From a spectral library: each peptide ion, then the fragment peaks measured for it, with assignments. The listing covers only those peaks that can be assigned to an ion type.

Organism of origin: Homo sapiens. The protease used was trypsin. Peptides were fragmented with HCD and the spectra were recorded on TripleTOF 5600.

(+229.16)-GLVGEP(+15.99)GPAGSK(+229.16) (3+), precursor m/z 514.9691
productMz = 141.103 y = 18 ion = internal-PA-CO; productMz = 143.082 y = 11 ion = internal-P(+15.99)G-CO; productMz = 155.082 y = 7 ion = internal-GP; productMz = 169.098 y = 13 ion = internal-PA; productMz = 171.077 y = 22 ion = internal-P(+15.99)G; productMz = 187.072 y = 4 ion = internal-GE
productMz = 226.119 y = 6 ion = internal-GPA; productMz = 230.171 y = 51 ion = intact tag; productMz = 268.130 y = 7 ion = internal-P(+15.99)GP; productMz = 287.193 y = 18 ion = b1; productMz = 335.710 y = 3 ion = y5-H2O^2; productMz = 339.168 y = 4 ion = internal-P(+15.99)GPA
productMz = 344.715 y = 19 ion = y5^2; productMz = 372.282 y = 23 ion = a2; productMz = 376.277 y = 25 ion = y1; productMz = 400.277 y = 49 ion = b2; productMz = 429.749 y = 4 ion = y7^2; productMz = 463.309 y = 25 ion = y2
productMz = 471.352 y = 11 ion = a3; productMz = 499.346 y = 42 ion = b3; productMz = 502.319 y = 6 ion = y3-H2O; productMz = 520.331 y = 100 ion = y3; productMz = 556.368 y = 47 ion = b4; productMz = 573.355 y = 5 ion = y4-H2O
productMz = 591.368 y = 66 ion = y4; productMz = 657.415 y = 42 ion = a5; productMz = 685.410 y = 60 ion = b5; productMz = 688.421 y = 18 ion = y5; productMz = 745.443 y = 12 ion = y6; productMz = 798.460 y = 9 ion = b6
productMz = 827.482 y = 5 ion = a7; productMz = 837.467 y = 9 ion = b7-H2O; productMz = 855.479 y = 24 ion = b7; productMz = 858.486 y = 3 ion = y7
Assignment confidence: probable, 90%